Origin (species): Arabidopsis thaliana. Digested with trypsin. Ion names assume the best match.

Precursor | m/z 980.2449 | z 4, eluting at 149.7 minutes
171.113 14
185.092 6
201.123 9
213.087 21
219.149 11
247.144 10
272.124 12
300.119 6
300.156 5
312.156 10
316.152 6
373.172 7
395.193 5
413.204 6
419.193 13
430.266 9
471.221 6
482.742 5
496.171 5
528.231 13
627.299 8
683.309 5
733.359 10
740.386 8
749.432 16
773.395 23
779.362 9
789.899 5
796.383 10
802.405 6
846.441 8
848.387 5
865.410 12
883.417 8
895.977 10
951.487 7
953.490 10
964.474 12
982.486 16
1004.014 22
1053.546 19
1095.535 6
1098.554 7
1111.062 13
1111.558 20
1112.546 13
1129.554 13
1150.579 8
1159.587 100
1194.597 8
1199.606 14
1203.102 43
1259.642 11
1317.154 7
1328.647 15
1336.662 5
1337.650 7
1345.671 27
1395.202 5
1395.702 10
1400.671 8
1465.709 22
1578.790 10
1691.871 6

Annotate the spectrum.
y4 (430.266), y6 +RY (749.432), y8 +SD (951.487), y9 +F (1098.554), y10 +T (1199.606), y11 +E (1328.647), y12 +H (1465.709), y12^2 (733.359), y13 +L (1578.790), y13^2 (789.899), y14 +L (1691.871), y14^2 (846.441), y15^2 +V (895.977), y16^2 +D (953.490), y17^2 +T (1004.014), y18^2 +V (1053.546), y19^2 +D (1111.062), y20^2 +P (1159.587), y20^3 (773.395), y21^2 +S (1203.102), y21^3 (802.405), y22^2 +L (1259.642), y23^2 +D (1317.154), y24^2 +G (1345.671), y25^2 +V (1395.202), b2 +AV (171.113), b3 +E (300.156), b5 +NG (471.221), b8 +PDL (796.383), b9 +S (883.417), b10 +V (982.486), b11 +F (1129.554), b14 +VGD (1400.671), y20-H2O^2 (1150.579), y21-NH3^2 (1194.597), y24-H2O^2 (1336.662), b8-NH3 (779.362), b9-H2O (865.410), b10-H2O (964.474), internal SP (185.092), internal LS (201.123), internal PD (213.087), internal VF-CO (219.149), internal VF (247.144), internal VGD (272.124), internal SPD (300.119), internal PDV (312.156), internal DLS (316.152), internal GDLS (373.172), internal PDLS (413.204), internal FVGD (419.193), internal PDVTD (528.231), internal PDVTDV (627.299), y19^2 isotope (1111.558), y25^2 isotope (1395.702)

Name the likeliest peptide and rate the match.
AVENGPDLSVFVGDLSPDVTDVLLHETFSDRYPSVK
How sure: 0.99

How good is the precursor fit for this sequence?
Calculated m/z 980.2415 implies an error of +3.4 ppm.

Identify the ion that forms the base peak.
m/z 1159.587 is y20^2: the last 20 residues (PDVTDVLLHETFSDRYPSVK), charge 2+.

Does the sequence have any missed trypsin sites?
The chain stayed uncut after R31, which makes 1.

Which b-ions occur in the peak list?
b2, b3, b5, b8, b9, b10, b11 and b14.